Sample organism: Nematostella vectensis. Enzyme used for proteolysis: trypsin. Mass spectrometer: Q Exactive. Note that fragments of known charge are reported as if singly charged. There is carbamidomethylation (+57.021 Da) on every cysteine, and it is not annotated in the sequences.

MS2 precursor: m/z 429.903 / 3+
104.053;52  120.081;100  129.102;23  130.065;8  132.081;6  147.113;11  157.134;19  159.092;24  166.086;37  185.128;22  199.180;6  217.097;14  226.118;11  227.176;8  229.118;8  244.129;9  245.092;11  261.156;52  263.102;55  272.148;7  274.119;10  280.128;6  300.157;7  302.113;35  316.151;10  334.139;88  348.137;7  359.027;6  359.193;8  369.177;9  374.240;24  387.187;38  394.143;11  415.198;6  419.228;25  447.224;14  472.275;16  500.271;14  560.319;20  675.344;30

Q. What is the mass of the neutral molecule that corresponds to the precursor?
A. The calculation (m/z − 1.00728) × 3 returns 1286.687 Da.

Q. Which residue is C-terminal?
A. K, that is, lysine.

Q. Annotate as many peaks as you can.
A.
y1-H2O 129.10
y1 147.11
a2 157.13
W immonium 159.09
b2 185.13
y2-NH3 244.13
y2 261.16
y4-NH3^2+ 272.15
internal SDL 316.15
a4 359.19
b4-H2O 369.18
y3 374.24
b4 387.19
internal LDW 415.20
a5 472.28
b5 500.27
y4 560.32
y5 675.34

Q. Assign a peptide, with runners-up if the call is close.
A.
* LASDLLDWINK - 0.99

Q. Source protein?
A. Alpha actinin (NEMVEDRAFT_v1g206855, A7S4X0), residues 278 to 288.